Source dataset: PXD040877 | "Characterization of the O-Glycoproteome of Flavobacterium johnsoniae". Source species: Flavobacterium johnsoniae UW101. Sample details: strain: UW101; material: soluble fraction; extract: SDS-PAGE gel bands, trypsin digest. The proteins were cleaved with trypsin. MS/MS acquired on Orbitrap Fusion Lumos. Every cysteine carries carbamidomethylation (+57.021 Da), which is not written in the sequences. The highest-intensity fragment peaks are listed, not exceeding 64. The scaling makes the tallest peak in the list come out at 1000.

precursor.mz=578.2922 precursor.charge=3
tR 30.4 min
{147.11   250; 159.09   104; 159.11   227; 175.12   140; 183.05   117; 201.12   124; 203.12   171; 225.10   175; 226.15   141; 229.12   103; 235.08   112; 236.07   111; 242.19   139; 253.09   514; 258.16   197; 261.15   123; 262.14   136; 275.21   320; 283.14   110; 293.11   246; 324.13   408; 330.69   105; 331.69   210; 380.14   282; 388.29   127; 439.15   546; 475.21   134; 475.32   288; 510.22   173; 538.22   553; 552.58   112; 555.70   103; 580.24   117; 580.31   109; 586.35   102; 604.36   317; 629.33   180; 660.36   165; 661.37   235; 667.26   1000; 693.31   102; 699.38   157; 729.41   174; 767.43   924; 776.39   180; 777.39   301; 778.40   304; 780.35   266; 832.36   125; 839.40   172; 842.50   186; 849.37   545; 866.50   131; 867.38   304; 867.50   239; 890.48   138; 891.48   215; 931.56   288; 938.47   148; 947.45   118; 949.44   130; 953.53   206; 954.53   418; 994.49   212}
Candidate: DHADVELSVYESLKK, very strong
Elemental formula: C76H121N19O27
Error: -7.6 ppm
Cleavages seen: 13 of 14
Protein match: Beta-N-acetylglucosaminidase-like protein Glycoside hydrolase family 20 (Fjoh_4556, A5FB64)
Residues: 672-686
Organism: Flavobacterium johnsoniae
Residues the ladder does not order: D1-H2
Peak identities:
{147.11   250 (y1); 159.09   104 (none); 159.11   227 (none); 175.12   140 (none); 183.05   117 (none); 201.12   124 (internal LS); 203.12   171 (none); 225.10   175 (a2); 226.15   141 (none); 229.12   103 (internal VE); 235.08   112 (b2-H2O); 236.07   111 (none); 242.19   139 (internal LK); 253.09   514 (b2); 258.16   197 (none); 261.15   123 (none); 262.14   136 (none); 275.21   320 (y2); 283.14   110 (none); 293.11   246 (internal YE); 324.13   408 (b3); 330.69   105 (none); 331.69   210 (none); 380.14   282 (internal YES); 388.29   127 (y3); 439.15   546 (b4); 475.21   134 (none); 475.32   288 (y4); 510.22   173 (a5); 538.22   553 (b5); 552.58   112 (none); 555.70   103 (none); 580.24   117 (none); 580.31   109 (none); 586.35   102 (y5-H2O); 604.36   317 (y5); 629.33   180 (none); 660.36   165 (none); 661.37   235 (none); 667.26   1000 (b6); 693.31   102 (none); 699.38   157 (none); 729.41   174 (none); 767.43   924 (y6); 776.39   180 (none); 777.39   301 (none); 778.40   304 (none); 780.35   266 (b7); 832.36   125 (none); 839.40   172 (none); 842.50   186 (none); 849.37   545 (b8-H2O); 866.50   131 (y7); 867.38   304 (b8); 867.50   239 (none); 890.48   138 (none); 891.48   215 (none); 931.56   288 (none); 938.47   148 (none); 947.45   118 (none); 949.44   130 (none); 953.53   206 (y8); 954.53   418 (none); 994.49   212 (none)}